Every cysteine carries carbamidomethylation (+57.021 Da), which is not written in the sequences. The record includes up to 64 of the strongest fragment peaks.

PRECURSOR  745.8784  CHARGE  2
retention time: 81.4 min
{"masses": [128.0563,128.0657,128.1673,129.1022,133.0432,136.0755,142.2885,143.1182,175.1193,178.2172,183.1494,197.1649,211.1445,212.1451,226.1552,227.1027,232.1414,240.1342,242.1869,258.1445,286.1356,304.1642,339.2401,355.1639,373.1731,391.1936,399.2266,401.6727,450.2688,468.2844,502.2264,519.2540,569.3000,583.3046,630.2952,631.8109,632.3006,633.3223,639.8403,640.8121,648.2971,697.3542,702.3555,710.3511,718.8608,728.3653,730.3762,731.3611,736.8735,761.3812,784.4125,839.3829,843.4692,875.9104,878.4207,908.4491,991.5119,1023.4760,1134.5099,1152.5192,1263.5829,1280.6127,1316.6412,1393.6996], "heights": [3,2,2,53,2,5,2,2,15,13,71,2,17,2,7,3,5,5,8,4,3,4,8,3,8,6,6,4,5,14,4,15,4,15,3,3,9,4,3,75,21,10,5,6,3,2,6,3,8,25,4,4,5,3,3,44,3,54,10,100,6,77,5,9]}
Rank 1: PIKEDFLEQSER, probability 99%
Molecular formula: C65H103N17O23
Theoretical neutral mass: 1489.7413 Da
Precursor error: +0.7 ppm
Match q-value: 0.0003
Neutral mass: 1489.742 Da
Stretches of unproven order: none
What each peak is: 175.1193 = y1, 183.1494 = a2, 211.1445 = b2, 240.1342 = int. KE-H2O, 242.1869 = int. IK, 258.1445 = int. KE, 304.1642 = y2, 339.2401 = b3, 355.1639 = int. KED-H2O, 373.1731 = int. KED, 391.1936 = y3, 450.2688 = b4-H2O, 468.2844 = b4, 502.2264 = y4-NH3, 519.2540 = y4, 583.3046 = b5, 631.8109 = y10-H2O++, 632.3006 = y10-NH3++, 640.8121 = y10++, 648.2971 = y5, 697.3542 = y11++, 730.3762 = b6, 736.8735 = prec-H2O++, 761.3812 = y6, 843.4692 = b7, 908.4491 = y7, 1023.4760 = y8, 1134.5099 = y9-H2O, 1152.5192 = y9, 1263.5829 = y10-NH3, 1280.6127 = y10, 1316.6412 = b11, 1393.6996 = y11

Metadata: Biological source: Macaca mulatta. Sample details: material: depleted plasma; health: cortical injury of primary motor cortex; time: 14 days after injury (before second infusion). Enzyme used for proteolysis: trypsin. The fragmentation method was HCD, and the measurements were made on Orbitrap Fusion Lumos.